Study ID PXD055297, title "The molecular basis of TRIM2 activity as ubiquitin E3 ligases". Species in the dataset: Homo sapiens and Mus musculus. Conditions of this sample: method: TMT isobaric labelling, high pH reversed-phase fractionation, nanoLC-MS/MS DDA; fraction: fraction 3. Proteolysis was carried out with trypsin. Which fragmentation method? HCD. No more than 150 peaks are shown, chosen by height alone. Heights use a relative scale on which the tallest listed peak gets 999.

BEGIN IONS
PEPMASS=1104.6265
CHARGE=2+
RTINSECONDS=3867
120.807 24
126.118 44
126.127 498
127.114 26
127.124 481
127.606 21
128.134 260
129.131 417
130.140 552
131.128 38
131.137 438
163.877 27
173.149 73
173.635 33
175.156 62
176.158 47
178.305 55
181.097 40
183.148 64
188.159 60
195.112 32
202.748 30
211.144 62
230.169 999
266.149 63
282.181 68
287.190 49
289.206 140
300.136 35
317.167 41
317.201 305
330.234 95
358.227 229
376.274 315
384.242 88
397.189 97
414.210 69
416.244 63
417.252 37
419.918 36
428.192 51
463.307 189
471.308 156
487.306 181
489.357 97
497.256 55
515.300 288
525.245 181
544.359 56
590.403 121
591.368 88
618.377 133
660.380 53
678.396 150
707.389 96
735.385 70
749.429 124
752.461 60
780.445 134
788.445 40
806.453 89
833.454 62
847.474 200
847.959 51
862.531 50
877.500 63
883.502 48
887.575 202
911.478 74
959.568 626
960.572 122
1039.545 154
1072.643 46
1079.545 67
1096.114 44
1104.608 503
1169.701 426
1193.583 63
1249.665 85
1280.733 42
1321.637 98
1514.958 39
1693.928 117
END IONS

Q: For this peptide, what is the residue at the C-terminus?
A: Lysine, symbol K.

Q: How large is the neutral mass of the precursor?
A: By the relation M = (m/z − 1.00728) × 2, M is 2207.238 Da.

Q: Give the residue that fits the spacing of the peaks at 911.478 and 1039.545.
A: They sit 128.067 apart, and that matches glutamine (Q) (residue mass 128.059).

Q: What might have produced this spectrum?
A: (+229.16)-SPTPPAMQPLPLASQSK(+229.16)
Conf.: confident, 99%

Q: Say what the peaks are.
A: reporter ion 126.118; reporter ion 126.127; reporter ion 127.124; reporter ion 128.134; reporter ion 129.131; reporter ion 130.140; reporter ion 131.137; internal PL-CO 183.148; internal PP 195.112; internal PL 211.144; intact tag 230.169; internal PPA 266.149; internal PLA 282.181; a1 289.206; internal PAM 300.136; b1 317.201; y1 376.274; internal PPAM 397.189; internal PAMQ 428.192; y2 463.307; a3 487.306; b3 515.300; internal PPAMQ 525.245; y3 591.368; y4-H2O 660.380; y4 678.396; y5 749.429; b6 780.445; y14++ 847.474; y6 862.531; b7 911.478; y7 959.568; y7 M+1 960.572; b8 1039.545; y8 1072.643; p-NH3++ 1096.114; y9 1169.701; b10 1249.665; y10-NH3 1280.733; y14 1693.928

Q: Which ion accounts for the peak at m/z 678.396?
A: m/z 678.396 is assigned as y4, that is, the last 4 residues (SQSK), charge 1+.